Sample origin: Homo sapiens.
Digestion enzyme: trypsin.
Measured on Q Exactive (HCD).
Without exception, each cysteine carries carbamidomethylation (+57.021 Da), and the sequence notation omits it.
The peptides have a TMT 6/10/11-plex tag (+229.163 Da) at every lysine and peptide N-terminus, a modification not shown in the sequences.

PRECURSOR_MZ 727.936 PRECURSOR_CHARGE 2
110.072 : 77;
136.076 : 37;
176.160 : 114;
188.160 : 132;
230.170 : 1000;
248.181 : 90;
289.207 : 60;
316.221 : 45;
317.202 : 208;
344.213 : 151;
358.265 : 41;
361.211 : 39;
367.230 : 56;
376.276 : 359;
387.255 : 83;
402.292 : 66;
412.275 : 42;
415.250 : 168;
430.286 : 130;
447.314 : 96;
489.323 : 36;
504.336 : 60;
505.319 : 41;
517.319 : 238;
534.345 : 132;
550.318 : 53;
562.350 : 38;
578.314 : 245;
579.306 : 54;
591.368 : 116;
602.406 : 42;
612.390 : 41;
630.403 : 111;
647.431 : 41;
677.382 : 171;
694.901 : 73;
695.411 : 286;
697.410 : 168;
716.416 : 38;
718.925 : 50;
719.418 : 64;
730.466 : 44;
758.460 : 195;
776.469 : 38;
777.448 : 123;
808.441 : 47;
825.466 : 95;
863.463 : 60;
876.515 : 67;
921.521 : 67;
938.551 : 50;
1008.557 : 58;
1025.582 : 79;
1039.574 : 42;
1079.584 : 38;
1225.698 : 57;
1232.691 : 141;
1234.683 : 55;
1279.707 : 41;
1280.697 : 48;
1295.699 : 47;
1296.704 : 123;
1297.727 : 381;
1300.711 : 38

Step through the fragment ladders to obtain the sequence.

The precursor is at m/z 727.936, its charge is 2+, and its neutral mass is 1453.857 Da.

y-ion ladder, read starting at the C-terminus, from H2O plus a proton (19.018):
y1 376.276: +357.258 = K(+229.16)
y2 447.314: +71.038 = A
y3 534.345: +87.031 = S
y4 697.410: +163.065 = Y
y5 825.466: +128.056 = Q
y6 938.551: +113.085 = L/I
y7 1025.582: +87.031 = S
Last y -> MH+ (whole peptide): 429.28 = a gap that could be L/I + S, or T + V, after taking off the terminal +229.16

Reading from the N-terminal end, the b series starts at a proton (1.007):
b1 317.202: +316.195 = S with the terminal +229.16
b2 430.286: +113.084 = L/I
b3 517.319: +87.033 = S
b4 630.403: +113.084 = L/I
b5 758.460: +128.057 = Q
b6 921.521: +163.061 = Y
b7 1008.557: +87.036 = S
b8 1079.584: +71.027 = A
From the last b ion up to MH+ less water: 357.27 = K(+229.16)

Result: SLSLQYSAK, 1453.855 Da (calculated). The mass differences alone cannot distinguish L from I.

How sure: secure
Peaks accounted for: immonium Y = 136.076 | tag ion = 230.170 | a1 = 289.207 | b1 = 317.202 | y1-H2O = 358.265 | y1 = 376.276 | a2 = 402.292 | b2-H2O = 412.275 | b2 = 430.286 | y2 = 447.314 | a3 = 489.323 | b3 = 517.319 | y3 = 534.345 | a4 = 602.406 | b4-H2O = 612.390 | b4 = 630.403 | y4 = 697.410 | precursor-H2O 2+ = 718.925 | precursor-NH3 2+ = 719.418 | a5 = 730.466 | b5 = 758.460 | y5-NH3 = 808.441 | y5 = 825.466 | b6 = 921.521 | y6 = 938.551 | b7 = 1008.557 | y7 = 1025.582 | b8 = 1079.584
Probably mixed in: NAYVWSQK, 2+, precursor 727.41. Ions: b2 = 415.250 | y2 = 504.336 | b3 = 578.314 | y3 = 591.368 | b4 = 677.382 | y4 = 777.448 | b5 = 863.463 | y5 = 876.515 | y6 = 1039.574